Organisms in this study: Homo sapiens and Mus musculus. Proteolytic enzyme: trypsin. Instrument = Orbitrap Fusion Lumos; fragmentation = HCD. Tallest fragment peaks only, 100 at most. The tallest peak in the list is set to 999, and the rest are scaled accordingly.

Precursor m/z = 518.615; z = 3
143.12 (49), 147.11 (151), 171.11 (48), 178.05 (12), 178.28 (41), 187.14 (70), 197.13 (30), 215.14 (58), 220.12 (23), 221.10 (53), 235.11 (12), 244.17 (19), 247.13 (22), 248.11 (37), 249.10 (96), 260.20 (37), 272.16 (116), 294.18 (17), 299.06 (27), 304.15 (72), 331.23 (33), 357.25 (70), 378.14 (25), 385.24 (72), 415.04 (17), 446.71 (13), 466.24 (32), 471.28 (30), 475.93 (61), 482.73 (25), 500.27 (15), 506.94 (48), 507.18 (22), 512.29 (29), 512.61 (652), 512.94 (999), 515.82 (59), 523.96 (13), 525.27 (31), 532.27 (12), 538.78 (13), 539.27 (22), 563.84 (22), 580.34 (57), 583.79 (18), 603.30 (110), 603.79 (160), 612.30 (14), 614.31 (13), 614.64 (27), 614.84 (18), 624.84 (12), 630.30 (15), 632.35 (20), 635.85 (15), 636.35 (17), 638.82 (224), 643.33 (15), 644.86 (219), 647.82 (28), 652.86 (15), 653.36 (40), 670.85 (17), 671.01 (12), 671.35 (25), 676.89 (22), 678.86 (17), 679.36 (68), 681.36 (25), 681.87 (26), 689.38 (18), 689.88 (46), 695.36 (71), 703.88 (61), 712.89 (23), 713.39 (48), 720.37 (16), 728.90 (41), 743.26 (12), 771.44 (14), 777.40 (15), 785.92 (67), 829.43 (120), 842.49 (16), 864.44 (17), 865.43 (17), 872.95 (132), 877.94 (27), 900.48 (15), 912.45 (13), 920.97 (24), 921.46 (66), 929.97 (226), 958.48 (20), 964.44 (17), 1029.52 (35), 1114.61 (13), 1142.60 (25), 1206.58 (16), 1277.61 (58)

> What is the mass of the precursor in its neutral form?
Result 1552.823 Da; calc: (m/z − 1.00728) × 3.

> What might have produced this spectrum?
#1 QHEESLRTIEALK (very high)

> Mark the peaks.
147.11 is y1; 260.20 is y2; 331.23 is y3; 515.82 is y9^2; 580.34 is y10^2; 644.86 is y11^2; 713.39 is y12^2; 475.93 is y12^3; 612.30 is b10^2; 647.82 is b11^2; 635.85 is y11-H2O^2; 636.35 is y11-NH3^2; 248.11 is b2-H2O; 249.10 is b2-NH3; 378.14 is b3-NH3; 507.18 is b4-NH3; 964.44 is b8-NH3; 482.73 is b8-NH3^2; 538.78 is b9-H2O^2; 539.27 is b9-NH3^2; 1206.58 is b10-NH3; 603.30 is b10-H2O^2; 603.79 is b10-NH3^2; 1277.61 is b11-NH3; 638.82 is b11-H2O^2; 695.36 is b12-H2O^2; 512.61 is p-H2O^3; 512.94 is p-NH3^3; 187.14 is int TI-CO; 197.13 is int TI-H2O; 215.14 is int TI